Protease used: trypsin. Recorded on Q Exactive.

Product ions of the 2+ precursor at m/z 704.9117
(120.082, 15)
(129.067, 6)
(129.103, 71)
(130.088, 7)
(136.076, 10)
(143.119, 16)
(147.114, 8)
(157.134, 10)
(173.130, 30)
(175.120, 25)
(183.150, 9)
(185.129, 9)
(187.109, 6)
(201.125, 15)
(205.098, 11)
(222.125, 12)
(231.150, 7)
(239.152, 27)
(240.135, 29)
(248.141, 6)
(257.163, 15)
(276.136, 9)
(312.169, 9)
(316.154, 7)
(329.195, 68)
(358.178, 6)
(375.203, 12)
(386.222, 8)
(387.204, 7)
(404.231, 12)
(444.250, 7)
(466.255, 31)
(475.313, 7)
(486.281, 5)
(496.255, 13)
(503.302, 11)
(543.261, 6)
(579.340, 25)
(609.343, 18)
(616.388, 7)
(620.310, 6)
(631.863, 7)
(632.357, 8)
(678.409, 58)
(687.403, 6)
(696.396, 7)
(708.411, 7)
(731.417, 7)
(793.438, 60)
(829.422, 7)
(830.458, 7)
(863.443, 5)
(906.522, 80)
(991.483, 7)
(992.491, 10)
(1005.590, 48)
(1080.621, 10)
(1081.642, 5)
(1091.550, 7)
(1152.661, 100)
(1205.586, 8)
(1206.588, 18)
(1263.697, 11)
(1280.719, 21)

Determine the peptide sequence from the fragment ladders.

With m/z 704.9117 and charge 2+, the precursor has a neutral mass of 1407.809 Da.

From a start of water plus a proton (19.018), the y ions read from the C-terminal end:
y1 175.120: +156.102 = R
y3 329.195: +154.075 = tentatively G + P, order unknown
y4 466.255: +137.060 = H
y5 579.340: +113.085 = L/I
y6 678.409: +99.069 = V
y7 793.438: +115.029 = D
y8 906.522: +113.084 = L/I
y9 1005.590: +99.068 = V
y10 1152.661: +147.071 = F
y11 1280.719: +128.058 = Q
Subtract the last y ion from the whole peptide (MH+): 128.10 = K

b ions in order from the N-terminus, measured from a proton (1.007):
b2 257.163: +256.156 = tentatively K + Q, order unknown
b3 404.231: +147.068 = F
b4 503.302: +99.071 = V
b5 616.388: +113.086 = L/I
b6 731.417: +115.029 = D
b ion 1080.621: +349.204 = residues not identified by this step
Going from the last b ion to the whole peptide (MH+ minus water): 310.18 = residues not identified by this step

Putting the steps together: KQFVLDVLH<gap 154.075>R. This is not a full sequence. Each L may be isoleucine.

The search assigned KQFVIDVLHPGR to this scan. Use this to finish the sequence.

PG accounts for the 154.075 gap (calc. 154.074).
Peptide mass: 1407.799 Da (calculated).

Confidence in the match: almost certain
Assigned peaks: 120.082 (imm. F) | 175.120 (y1) | 239.152 (b2-H2O) | 240.135 (b2-NH3) | 248.141 (QF-CO internal) | 257.163 (b2) | 276.136 (QF internal) | 312.169 (y3-NH3) | 329.195 (y3) | 375.203 (QFV internal) | 386.222 (b3-H2O) | 387.204 (b3-NH3) | 404.231 (b3) | 466.255 (y4) | 503.302 (b4) | 579.340 (y5) | 609.343 (b11-NH3++) | 616.388 (b5) | 631.863 (y11-H2O++) | 678.409 (y6) | 696.396 (parent-NH3++) | 731.417 (b6) | 793.438 (y7) | 906.522 (y8) | 1005.590 (y9) | 1080.621 (b9) | 1152.661 (y10) | 1263.697 (y11-NH3) | 1280.719 (y11)